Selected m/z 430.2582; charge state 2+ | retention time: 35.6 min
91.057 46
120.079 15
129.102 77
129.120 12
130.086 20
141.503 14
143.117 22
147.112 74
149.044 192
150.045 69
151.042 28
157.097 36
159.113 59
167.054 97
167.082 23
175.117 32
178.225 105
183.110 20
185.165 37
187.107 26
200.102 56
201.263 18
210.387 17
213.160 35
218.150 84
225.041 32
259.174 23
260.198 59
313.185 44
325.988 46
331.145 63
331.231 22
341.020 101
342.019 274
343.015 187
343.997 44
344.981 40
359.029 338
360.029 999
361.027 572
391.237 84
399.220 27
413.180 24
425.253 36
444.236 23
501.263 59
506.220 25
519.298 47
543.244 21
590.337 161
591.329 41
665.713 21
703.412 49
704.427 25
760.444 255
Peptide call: VGLAQMLK [99%]
Elemental formula: C38H70N10O10S
Calculated mass: 858.4997 Da
Error: +2.5 ppm
Share of listed intensity explained: 17%
Bond coverage: 7 of 7
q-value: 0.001
Assignments:
  147.112 y1
  260.198 y2
  391.237 y3
  519.298 y4
  590.337 y5
  703.412 y6
  760.444 y7
  157.097 b2
  130.086 y1-NH3
  129.102 a2

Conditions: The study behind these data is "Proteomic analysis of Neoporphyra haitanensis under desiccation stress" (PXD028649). The biological source of the sample is Pyropia haitanensis. The proteins underwent trypsin digestion. Instrument: Orbitrap Fusion Lumos, HCD.